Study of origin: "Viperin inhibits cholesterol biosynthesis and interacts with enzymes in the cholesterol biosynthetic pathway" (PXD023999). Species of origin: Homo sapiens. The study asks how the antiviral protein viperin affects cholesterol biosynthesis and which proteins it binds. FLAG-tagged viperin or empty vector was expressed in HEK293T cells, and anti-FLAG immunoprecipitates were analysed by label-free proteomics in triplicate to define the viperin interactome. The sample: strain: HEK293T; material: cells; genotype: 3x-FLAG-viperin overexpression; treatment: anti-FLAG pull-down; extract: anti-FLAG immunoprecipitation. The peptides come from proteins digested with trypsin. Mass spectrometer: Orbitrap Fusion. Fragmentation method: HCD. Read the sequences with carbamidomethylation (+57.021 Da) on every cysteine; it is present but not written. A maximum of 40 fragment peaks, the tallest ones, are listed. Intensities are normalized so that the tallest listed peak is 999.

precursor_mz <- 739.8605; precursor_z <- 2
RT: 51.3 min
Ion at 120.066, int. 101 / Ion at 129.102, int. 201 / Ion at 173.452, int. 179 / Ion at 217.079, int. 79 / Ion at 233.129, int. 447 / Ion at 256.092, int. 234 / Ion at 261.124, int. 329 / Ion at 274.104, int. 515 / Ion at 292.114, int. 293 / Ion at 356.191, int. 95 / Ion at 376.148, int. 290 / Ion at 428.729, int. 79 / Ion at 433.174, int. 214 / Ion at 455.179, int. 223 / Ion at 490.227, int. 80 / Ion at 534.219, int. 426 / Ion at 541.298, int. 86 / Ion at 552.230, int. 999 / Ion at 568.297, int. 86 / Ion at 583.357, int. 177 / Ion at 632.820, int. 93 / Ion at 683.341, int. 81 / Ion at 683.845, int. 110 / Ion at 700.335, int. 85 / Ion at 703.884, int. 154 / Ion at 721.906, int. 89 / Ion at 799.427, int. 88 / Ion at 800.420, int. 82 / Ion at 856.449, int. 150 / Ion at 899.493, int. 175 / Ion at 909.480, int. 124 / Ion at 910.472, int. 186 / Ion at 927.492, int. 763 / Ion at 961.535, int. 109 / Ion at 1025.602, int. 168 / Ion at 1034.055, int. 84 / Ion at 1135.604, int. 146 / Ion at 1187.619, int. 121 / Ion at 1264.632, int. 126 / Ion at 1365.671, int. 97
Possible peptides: {"KVQQVSEGAPYN[Deamidated]GT": "very likely, 95%"}
PTMs: deamidation on N12
Formula: C63H99N17O24
Monoisotopic mass: 1477.7049 Da
Backbone bonds with an ion: 7 of 13
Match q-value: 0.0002
From protein: TELO2-interacting protein 2 (TTI2, Q6NXR4)
Protein's organism: Homo sapiens
Order not shown by the fragments: K1-V5, S6-E7, N12-G13
Ion assignments:
m/z 552.230: y5
m/z 927.492: b9
m/z 274.104: y3-18
m/z 233.129: internal PY-28
m/z 534.219: y5-18
m/z 261.124: internal PY
m/z 292.114: y3
m/z 376.148: internal PYN[Deamidated]
m/z 455.179: y4
m/z 433.174: internal PYN[Deamidated]G
m/z 910.472: b9-17
m/z 583.357: b5
m/z 899.493: a9
m/z 856.449: b8
m/z 909.480: b9-18
m/z 1187.619: b11
m/z 120.066: y1
m/z 356.191: internal VQQ
m/z 799.427: b7
m/z 428.729: b8^2